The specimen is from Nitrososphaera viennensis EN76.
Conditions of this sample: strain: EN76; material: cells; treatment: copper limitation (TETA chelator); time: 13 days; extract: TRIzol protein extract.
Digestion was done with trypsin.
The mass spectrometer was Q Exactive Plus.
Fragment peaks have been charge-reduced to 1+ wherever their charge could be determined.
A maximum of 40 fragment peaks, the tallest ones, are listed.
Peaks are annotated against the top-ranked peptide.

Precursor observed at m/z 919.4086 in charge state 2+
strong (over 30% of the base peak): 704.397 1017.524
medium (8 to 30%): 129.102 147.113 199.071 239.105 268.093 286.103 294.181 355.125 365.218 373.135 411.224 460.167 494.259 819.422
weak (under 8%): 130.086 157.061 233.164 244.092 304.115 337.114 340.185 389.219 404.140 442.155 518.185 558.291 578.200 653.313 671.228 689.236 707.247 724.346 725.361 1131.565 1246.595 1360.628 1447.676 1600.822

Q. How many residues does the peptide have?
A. Length: 17 residues.

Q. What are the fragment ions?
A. 147.113 = y1 +K, 294.181 = y2 +F, 365.218 = y3 +A, 494.259 = y4 +E, 704.397 = y6 +PI, 819.422 = y7 +D, 1017.524 = y9 +PT, 1131.565 = y10 +N, 1246.595 = y11 +D, 1360.628 = y12 +N, 1447.676 = y13 +S, 724.346 = y13++, 304.115 = b3 +[Acetyl]-SSS, 707.247 = b7, 129.102 = y1-H2O, 130.086 = y1-NH3, 199.071 = b2-H2O, 286.103 = b3-H2O, 373.135 = b4-H2O, 460.167 = b5-H2O, 689.236 = b7-H2O, 340.185 = int. PIE, 404.140 = int. SSND, 411.224 = int. PIEA, 558.291 = int. PIEAF, 653.313 = int. PTDPIE

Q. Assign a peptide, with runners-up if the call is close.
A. [Acetyl]-SSSSSNDNPTDPIEAFK
How sure: 99%

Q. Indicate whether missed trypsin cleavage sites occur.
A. No missed sites.

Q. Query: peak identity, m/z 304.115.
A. The identity of the m/z 304.115 peak is b3: the first 3 residues (SSS), charge 1+.